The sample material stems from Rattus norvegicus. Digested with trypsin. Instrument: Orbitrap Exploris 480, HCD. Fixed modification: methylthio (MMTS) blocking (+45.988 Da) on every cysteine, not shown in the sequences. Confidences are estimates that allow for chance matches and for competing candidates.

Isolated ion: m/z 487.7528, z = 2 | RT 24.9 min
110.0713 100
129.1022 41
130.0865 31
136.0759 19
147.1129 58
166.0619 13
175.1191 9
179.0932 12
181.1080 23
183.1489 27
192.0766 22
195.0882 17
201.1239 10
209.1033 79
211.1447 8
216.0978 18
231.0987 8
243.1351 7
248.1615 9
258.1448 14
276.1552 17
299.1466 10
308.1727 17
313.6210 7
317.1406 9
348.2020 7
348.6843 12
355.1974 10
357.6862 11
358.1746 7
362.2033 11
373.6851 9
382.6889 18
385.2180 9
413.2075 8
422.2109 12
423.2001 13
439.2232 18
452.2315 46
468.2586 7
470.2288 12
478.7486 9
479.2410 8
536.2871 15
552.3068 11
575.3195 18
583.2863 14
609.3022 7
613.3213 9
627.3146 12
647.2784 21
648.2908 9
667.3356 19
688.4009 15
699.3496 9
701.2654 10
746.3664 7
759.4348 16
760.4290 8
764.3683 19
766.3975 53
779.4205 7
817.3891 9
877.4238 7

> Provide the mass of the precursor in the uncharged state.
973.491 Da. Working: subtract the proton mass 1.00728 from the m/z, then multiply by 2.

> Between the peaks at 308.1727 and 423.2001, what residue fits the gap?
The spacing comes out at 115.0274. That corresponds to aspartate (D), residue mass 115.0269.

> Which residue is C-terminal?
K = lysine.

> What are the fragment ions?
147.11 -> y1 | 276.16 -> y2 | 439.22 -> y3 | 552.31 -> y4 | 667.34 -> y5 | 766.40 -> y6 | 452.23 -> y7++ | 209.10 -> b2 | 308.17 -> b3 | 423.20 -> b4 | 536.29 -> b5 | 699.35 -> b6 | 129.10 -> y1-H2O | 130.09 -> y1-NH3 | 258.14 -> y2-H2O | 181.11 -> a2 | 478.75 -> prec-H2O++ | 479.24 -> prec-NH3++ | 110.07 -> H immonium | 136.08 -> Y immonium

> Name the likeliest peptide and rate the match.
AHVDIYEK (99%)

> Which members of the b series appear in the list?
b2, b3, b4, b5 and b6.

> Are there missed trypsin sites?
No, none.

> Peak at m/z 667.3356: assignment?
The peak at m/z 667.3356 belongs to y5, i.e. the last 5 residues (DIYEK), charge 1+.

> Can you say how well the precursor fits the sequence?
Calc. m/z 487.7507, error +4.3 ppm.